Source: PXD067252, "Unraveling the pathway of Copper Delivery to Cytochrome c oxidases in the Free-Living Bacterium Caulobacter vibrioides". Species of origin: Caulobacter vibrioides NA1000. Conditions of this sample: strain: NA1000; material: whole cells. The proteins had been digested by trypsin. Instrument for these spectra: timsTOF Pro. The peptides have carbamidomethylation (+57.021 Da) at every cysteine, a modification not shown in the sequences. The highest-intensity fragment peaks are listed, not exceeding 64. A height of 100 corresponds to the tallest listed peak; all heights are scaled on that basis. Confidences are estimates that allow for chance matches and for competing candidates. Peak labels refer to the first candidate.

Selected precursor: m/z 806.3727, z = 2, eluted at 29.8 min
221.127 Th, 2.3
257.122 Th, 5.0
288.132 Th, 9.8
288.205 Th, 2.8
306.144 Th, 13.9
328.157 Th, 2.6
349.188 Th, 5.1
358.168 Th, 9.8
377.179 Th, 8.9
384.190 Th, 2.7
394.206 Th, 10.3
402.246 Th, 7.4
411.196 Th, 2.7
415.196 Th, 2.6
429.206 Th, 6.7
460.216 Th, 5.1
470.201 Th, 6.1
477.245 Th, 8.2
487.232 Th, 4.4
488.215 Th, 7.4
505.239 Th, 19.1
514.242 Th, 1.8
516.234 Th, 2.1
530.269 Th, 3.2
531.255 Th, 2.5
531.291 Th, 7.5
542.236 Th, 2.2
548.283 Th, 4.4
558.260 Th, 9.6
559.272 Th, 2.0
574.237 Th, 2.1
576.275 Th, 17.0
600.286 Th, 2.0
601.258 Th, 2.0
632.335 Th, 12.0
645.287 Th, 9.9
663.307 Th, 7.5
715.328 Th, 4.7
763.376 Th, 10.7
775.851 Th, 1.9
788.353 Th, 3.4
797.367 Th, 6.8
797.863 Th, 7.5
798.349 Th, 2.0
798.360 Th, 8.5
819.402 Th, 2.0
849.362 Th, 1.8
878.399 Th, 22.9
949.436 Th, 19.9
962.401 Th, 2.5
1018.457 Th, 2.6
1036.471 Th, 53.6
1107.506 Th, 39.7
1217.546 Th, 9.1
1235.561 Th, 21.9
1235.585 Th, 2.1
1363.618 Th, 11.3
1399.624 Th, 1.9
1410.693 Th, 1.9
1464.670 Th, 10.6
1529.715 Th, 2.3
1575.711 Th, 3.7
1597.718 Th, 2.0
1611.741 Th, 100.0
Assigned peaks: 1611.741 [precursor], 1036.471 [y9], 1107.506 [y10], 878.399 [y7], 1235.561 [y11], 949.436 [y8], 505.239 [b5], 576.275 [b6], 306.144 [b3], 632.335 [y5], 1363.618 [y13], 763.376 [y6], 1464.670 [y14], 358.168 [int(TGAQ)], 288.132 [b3-H2O], 558.260 [b6-H2O], 1217.546 [y11-H2O], 377.179 [b4], 798.360 [precursor-NH3++ M+1], 477.245 [a5], 663.307 [b7], 797.863 [precursor-NH3++], 531.291 [y4], 402.246 [y3], 488.215 [b5-NH3], 797.367 [precursor-H2O++], 349.188 [a4], 257.122 [int(GAQ)], 548.283 [a6], 487.232 [b5-H2O], 288.205 [y2], 1018.457 [y9-H2O], 962.401 [b10-H2O], 221.127 [a2], 849.362 [b9]
Rank 1: FTGAQASADMTENLR
Probability: 99%
Monoisotopic mass: 1610.7359 Da; Precursor error: -3.1 ppm; Share of listed intensity explained: 84%; Cleavages seen: 13 of 14; Protein: histidine kinase (CCNA_03003, A0A0H3CB64); Organism: Caulobacter vibrioides; Order taken from the database: L14-R15